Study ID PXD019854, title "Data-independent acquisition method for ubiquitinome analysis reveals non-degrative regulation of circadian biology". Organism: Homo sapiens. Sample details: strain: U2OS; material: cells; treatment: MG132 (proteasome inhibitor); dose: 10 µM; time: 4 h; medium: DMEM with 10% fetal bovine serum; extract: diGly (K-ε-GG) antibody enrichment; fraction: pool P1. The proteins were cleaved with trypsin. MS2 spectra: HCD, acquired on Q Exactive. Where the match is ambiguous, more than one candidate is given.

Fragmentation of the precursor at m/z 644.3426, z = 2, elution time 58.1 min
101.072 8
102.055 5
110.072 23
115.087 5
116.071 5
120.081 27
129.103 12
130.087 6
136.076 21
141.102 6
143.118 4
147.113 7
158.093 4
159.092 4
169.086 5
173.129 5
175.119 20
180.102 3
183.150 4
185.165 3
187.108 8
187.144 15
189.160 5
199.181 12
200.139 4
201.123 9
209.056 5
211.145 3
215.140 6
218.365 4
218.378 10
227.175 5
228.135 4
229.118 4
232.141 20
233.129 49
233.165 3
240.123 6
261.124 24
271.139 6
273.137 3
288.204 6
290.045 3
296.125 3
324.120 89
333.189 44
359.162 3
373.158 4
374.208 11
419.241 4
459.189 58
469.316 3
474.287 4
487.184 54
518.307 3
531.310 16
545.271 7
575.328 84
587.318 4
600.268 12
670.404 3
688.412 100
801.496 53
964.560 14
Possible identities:
1) (pyro)-QDPYLLK(gg)TGR, 0.90
Formula: C57H90N16O18 | Precursor mass error: +6.8 ppm | Explained intensity: 74% | Cleavages seen: 8 of 9 | Order taken from the database: Q1-D2
Fragment ions: 101.072 [imm. Q]; 136.076 [imm. Y]; 158.093 [y1-17]; 175.119 [y1]; 199.181 [int(LL-28)]; 209.056 [b2-18]; 227.175 [int(LL)]; 232.141 [y2]; 233.129 [int(PY-28)]; 261.124 [int(PY)]; 296.125 [a3]; 324.120 [b3]; 333.189 [y3]; 374.208 [int(PYL)]; 459.189 [a4]; 469.316 [int(LLK(gg))]; 487.184 [b4]; 531.310 [y8^2]; 575.328 [y4]; 600.268 [b5]; 670.404 [y5-18]; 688.412 [y5]; 801.496 [y6]; 964.560 [y7]